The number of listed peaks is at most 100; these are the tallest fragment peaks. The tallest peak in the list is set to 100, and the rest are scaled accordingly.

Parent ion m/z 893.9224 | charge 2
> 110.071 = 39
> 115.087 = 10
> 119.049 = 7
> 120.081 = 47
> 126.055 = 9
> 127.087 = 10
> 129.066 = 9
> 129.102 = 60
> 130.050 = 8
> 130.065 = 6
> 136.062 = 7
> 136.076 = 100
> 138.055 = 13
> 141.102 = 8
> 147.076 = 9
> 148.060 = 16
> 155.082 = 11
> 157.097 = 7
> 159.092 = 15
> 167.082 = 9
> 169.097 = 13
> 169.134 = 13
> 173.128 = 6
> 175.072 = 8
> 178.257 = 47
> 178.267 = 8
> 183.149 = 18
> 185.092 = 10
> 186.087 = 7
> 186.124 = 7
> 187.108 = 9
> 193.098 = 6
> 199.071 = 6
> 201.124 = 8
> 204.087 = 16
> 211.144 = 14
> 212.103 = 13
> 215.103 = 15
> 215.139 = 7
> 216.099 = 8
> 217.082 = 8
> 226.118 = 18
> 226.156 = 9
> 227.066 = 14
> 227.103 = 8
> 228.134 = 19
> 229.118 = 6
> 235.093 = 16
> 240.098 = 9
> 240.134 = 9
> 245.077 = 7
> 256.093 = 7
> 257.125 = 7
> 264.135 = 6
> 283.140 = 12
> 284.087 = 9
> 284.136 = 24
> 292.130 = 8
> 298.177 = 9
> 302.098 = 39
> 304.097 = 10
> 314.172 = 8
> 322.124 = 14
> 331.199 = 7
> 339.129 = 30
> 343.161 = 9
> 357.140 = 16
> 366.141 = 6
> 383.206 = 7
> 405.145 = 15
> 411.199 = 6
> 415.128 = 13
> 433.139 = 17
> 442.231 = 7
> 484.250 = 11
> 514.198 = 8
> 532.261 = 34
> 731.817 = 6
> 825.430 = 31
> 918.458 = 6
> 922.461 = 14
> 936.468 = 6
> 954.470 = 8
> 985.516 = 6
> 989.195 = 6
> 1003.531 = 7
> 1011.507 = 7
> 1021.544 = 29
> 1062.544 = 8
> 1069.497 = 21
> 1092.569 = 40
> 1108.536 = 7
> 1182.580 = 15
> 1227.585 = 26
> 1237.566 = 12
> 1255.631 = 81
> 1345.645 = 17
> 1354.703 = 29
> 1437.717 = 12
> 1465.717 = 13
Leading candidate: EDGMVYAVRSFPLSSE
Estimated confidence: very strong, 99%
Mods: none
Molecular formula: C78H119N19O27S
Calculated mass: 1785.8244 Da
Precursor error: +3.3 ppm
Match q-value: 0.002
Observed mass: 1785.830 Da
Stretches of unproven order: E1-D2, R9-F11, P12-L13
What each peak is:
F immonium	120.08
y(1)-H2O+	130.05
Y immonium	136.08
y(1)+	148.06
a(2)+	217.08
b(2)-H2O+	227.07
y(2)+	235.09
b(2)+	245.08
b(3)-H2O+	284.09
internal PLS	298.18
b(3)+	302.10
internal DGM	304.10
y(3)+	322.12
a(4)+	405.15
b(4)-H2O+	415.13
b(4)+	433.14
b(5)-H2O+	514.20
y(5)+	532.26
y(8)+	922.46
y(9)-H2O+	1003.53
y(9)+	1021.54
y(10)+	1092.57
b(11)-H2O+	1237.57
y(11)+	1255.63
y(12)+	1354.70
a(13)+	1437.72
b(13)+	1465.72

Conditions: The sample originates from Homo sapiens. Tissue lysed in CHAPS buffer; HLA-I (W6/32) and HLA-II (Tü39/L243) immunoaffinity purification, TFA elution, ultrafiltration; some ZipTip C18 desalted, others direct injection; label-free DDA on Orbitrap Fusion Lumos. Sample details: material: brain tumor tissue; clinical group: medulloblastoma; extract: HLA class II immunoprecipitation (Tü39 and L243). Was there a digestion step? No, the peptides were measured without protease treatment. Spectra were recorded on Orbitrap Fusion Lumos using HCD fragmentation.